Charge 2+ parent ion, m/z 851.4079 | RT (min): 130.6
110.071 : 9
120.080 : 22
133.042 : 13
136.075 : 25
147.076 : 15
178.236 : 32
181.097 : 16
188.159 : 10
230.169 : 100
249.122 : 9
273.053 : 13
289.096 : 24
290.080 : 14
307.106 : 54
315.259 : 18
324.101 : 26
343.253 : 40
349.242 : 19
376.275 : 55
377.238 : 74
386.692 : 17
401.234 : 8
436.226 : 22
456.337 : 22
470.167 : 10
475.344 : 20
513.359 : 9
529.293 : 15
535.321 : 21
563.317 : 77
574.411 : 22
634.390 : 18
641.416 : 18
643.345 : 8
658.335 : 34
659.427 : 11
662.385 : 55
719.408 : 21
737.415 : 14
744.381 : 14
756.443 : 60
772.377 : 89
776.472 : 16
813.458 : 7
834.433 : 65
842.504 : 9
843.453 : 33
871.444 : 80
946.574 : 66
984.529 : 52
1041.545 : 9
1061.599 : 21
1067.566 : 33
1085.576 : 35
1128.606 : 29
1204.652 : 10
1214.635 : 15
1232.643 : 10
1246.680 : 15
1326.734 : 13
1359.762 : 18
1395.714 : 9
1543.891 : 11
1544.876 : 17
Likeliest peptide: [TMT6plex]-GNQENVLTFYC[Carbamidomethyl]Q
Est. probability: 99%
Other possibilities: -
Chemical formula: C71[13C]4H113N18[15N]O24S | Error: -1.1 ppm | Bond coverage: 10 of 11 | Protein: Solute carrier family 12 member 3 (SLC12A3, A0ABI7W2V1) | Location: 1023-1034 | Taxon: Felis catus | Observed mass: 1700.801 Da
Peak identities: 120.080 imm F | 133.042 imm C(cam) | 136.075 imm Y | 147.076 y1 | 230.169 tag ion | 289.096 y2-H2O | 290.080 y2-NH3 | 307.106 y2 | 401.234 b2 | 470.167 y3 | 529.293 b3 | 658.335 b4 | 744.381 a5 | 772.377 b5 | 843.453 a6 | 871.444 b6 | 984.529 b7 | 1067.566 b8-H2O | 1085.576 b8 | 1204.652 a9 | 1214.635 b9-H2O | 1232.643 b9 | 1395.714 b10

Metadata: Source organism: Felis catus. Recorded for this sample: material: kidney cortex. Digestion: trypsin. Recorded on Orbitrap Fusion Lumos.